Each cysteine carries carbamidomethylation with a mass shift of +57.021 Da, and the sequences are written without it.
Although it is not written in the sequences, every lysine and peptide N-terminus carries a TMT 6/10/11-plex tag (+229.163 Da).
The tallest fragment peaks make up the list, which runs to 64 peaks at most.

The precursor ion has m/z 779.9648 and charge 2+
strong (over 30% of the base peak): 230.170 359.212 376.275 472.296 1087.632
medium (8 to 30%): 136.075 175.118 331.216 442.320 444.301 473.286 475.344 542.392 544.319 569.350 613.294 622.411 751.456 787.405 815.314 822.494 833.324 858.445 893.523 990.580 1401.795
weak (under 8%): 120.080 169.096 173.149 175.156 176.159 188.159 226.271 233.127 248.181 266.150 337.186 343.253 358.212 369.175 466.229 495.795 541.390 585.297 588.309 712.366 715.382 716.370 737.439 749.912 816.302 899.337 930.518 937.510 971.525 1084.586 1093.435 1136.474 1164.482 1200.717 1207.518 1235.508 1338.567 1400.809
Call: ELPPAAEFVK, near certain, 99%
Mods: only the fixed ones | Error: -1.4 ppm | Share of listed intensity explained: 67% | Species: Homo sapiens | Residues whose order the peaks leave open: none
Fragment assignments: 120.08 imm(F), 169.10 int PA, 230.17 intact tag, 266.15 int PPA, 331.22 a1, 337.19 int PPAA, 359.21 b1, 369.18 int PAAE, 376.28 y1, 444.30 a2, 466.23 int PPAAE, 472.30 b2, 475.34 y2, 495.80 y7 2+, 544.32 y8 2+, 569.35 b3, 613.29 int PPAAEF, 622.41 y3, 737.44 b5, 751.46 y4, 822.49 y5, 893.52 y6, 937.51 b7, 990.58 y7, 1084.59 b8, 1087.63 y8, 1200.72 y9

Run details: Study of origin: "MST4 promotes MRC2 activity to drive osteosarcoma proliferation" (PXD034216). The sample analysed here came from Homo sapiens. Sample details: strain: SaOS-2; material: osteosarcoma cells; tmt mix: MST4 overexpression and empty vector control, three replicates each. Protease: trypsin. Data were collected with HCD fragmentation on Orbitrap Fusion.